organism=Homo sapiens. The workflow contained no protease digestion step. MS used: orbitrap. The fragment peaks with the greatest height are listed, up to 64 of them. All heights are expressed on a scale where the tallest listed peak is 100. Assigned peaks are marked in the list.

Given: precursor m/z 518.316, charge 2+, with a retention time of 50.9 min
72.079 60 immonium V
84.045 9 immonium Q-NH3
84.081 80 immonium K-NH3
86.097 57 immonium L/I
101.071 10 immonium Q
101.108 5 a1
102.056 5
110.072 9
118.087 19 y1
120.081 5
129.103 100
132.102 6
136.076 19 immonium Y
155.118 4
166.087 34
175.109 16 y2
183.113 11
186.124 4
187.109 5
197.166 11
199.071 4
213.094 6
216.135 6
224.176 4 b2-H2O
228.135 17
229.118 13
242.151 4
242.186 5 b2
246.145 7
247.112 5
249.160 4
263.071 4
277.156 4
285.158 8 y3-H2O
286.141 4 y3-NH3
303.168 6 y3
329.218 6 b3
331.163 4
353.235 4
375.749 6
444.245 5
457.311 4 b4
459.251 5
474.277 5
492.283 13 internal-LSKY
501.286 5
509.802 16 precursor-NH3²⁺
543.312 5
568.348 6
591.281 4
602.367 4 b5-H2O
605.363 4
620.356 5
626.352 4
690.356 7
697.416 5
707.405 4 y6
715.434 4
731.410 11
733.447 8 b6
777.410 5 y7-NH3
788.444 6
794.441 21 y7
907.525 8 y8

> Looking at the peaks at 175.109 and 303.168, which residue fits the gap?
Gap: 128.059 | Match: glutamine (Q) | Residue mass: 128.059

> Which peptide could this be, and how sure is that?
KLSKYLQGV
Match confidence: almost certain
Competing matches: none

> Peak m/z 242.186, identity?
You are looking at b2 at m/z 242.186, which corresponds to the first 2 residues (KL), charge 1+.